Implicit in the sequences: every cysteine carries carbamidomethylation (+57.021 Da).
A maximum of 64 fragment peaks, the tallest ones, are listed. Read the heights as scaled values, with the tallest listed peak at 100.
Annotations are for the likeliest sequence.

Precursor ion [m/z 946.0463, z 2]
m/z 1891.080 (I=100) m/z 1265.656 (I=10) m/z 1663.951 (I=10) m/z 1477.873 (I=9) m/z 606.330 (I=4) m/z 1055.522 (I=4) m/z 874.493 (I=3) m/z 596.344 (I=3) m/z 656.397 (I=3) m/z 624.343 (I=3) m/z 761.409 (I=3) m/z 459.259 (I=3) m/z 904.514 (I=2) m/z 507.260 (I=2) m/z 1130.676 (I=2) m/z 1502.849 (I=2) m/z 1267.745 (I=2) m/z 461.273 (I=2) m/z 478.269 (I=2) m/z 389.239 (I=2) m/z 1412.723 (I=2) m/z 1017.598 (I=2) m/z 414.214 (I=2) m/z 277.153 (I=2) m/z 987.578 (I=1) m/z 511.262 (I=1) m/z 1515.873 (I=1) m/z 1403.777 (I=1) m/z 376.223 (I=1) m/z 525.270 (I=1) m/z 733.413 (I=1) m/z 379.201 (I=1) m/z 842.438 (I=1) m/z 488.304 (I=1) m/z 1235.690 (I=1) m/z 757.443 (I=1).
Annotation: {"y3 +LEK": 389.239, "y4 +V": 488.304, "y6 +PA": 656.397, "y7 +T": 757.443, "y8 +F": 904.514, "y9 +L": 1017.598, "y10 +I": 1130.676, "y11 +H": 1267.745, "y13 +PL": 1477.873, "y14 +W": 1663.951, "b3 +VQW": 414.214, "b4 +P": 511.262, "b5 +L": 624.343, "b6 +H": 761.409, "b7 +I": 874.493, "b8 +L": 987.578, "b10 +FT": 1235.690, "b12 +PA": 1403.777, "b13 +V": 1502.849, "b5-H2O": 606.330, "a6": 733.413, "parent": 1891.080, "internal-LFTP": 459.259}
Peptide: VQWPLHILFTPAVLEK [99%]
Theoretical neutral mass: 1890.0767 Da
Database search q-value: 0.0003
Stretches of unproven order: V1-Q2, P11-A12, L14-K16

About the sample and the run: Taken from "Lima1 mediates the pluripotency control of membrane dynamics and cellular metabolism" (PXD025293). Organism of origin: Mus musculus. The sample: treatment: proximity-dependent biotinylation of Lima1 interactors; extract: anti-biotin antibody enrichment of biotinylated peptides. The protease used was trypsin. Instrument = timsTOF Pro. Multiply charged fragments may be listed at their singly charged m/z, since the data were charge-deconvoluted.